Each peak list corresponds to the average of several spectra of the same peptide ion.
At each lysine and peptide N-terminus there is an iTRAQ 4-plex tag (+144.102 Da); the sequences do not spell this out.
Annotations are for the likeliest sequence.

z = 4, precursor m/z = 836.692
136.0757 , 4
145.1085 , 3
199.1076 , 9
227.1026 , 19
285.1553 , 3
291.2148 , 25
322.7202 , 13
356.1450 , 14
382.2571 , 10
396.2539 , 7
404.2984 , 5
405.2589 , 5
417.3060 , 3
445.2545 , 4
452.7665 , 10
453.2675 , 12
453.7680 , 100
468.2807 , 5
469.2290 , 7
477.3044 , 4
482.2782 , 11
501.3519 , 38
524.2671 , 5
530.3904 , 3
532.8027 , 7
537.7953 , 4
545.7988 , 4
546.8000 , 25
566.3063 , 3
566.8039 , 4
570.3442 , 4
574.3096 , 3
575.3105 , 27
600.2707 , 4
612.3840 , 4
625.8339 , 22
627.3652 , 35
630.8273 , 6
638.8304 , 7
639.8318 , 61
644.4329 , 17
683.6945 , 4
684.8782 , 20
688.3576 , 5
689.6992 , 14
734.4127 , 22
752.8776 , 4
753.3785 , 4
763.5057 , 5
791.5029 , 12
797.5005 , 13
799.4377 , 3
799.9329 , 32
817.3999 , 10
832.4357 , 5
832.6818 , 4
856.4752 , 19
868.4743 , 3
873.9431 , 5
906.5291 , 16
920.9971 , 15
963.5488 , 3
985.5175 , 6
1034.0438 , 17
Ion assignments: 291.2148 y1+ +K, 404.2984 y2+ +L, 501.3519 y3+ +P, 797.5005 y6+ +PAQ, 477.3044 y7++ +R, 570.3442 y8++ +W, 627.3652 y9++ +N, 684.8782 y10++ +D, 734.4127 y11++ +V, 799.9329 y12++ +M, 856.4752 y13++ +L, 920.9971 y14++ +E, 985.5175 y15++ +E, 1034.0438 y16++ +P, 689.6992 y16+++, 417.3060 b1+ +K, 530.3904 b2+ +L, 644.4329 b3+ +N, 322.7202 b3++, 791.5029 b4+ +F, 396.2539 b4++, 612.3840 y4-NH3+, 537.7953 b7-NH3++, 566.3063 b8-NH3++, 630.8273 b9-NH3++, 763.5057 a4+, 832.4357 prec-NH3++++, 199.1076 EP-CO internal, 227.1026 EP internal, 356.1450 EPE internal, 469.2290 PEEL internal, 600.2707 PEELM internal, 145.1085 intact tag, 566.8039 b8-NH3++ M+1, 832.6818 prec-NH3++++ M+1
Peptide matches:
1) KLNFNGEGEPEELMVDNWRPAQPLK 0.99
Chemical formula: C141[13C]9H235N38[15N]3O43S | Calculated mass: 3342.7396 Da | Intensity explained: 52% | Residues the ladder does not order: N5-E9, P20-Q22

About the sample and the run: The origin of the sample is Plasmodium falciparum. Fragmented using HCD.